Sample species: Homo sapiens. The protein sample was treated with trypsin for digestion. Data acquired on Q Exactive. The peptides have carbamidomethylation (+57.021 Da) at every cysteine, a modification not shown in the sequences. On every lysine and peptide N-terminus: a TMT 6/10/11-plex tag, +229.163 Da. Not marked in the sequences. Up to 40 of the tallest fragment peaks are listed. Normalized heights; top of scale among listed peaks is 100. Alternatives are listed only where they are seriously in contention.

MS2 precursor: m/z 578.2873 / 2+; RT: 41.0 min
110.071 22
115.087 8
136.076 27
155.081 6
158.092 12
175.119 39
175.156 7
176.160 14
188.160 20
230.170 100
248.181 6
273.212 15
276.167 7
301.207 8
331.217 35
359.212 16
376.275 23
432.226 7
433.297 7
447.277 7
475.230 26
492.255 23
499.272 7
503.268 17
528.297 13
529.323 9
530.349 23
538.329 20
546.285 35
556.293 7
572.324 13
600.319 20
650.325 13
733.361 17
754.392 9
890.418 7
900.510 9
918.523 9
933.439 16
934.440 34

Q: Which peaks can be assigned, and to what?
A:
175.119 y1
492.255 y4
650.325 y6
359.212 b1
158.092 y1-17
475.230 y4-17
733.361 y7-64
499.272 b3-64
600.319 b4-64
754.392 b6-64
331.217 a1
546.285 parent-64^2
136.076 imm(Y)
230.170 whole tag

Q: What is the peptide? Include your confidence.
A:
1) EM[+15.9949]GTPGYR (99%)

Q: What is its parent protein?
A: Ribosomal protein uL30-like (RPL7L1, Q6DKI1), residues 236 to 243.

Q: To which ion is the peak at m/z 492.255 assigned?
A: The annotation at m/z 492.255 is y4, which stands for the last 4 residues (PGYR), charge 1+.

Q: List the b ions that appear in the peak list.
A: b1.

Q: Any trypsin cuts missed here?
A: None.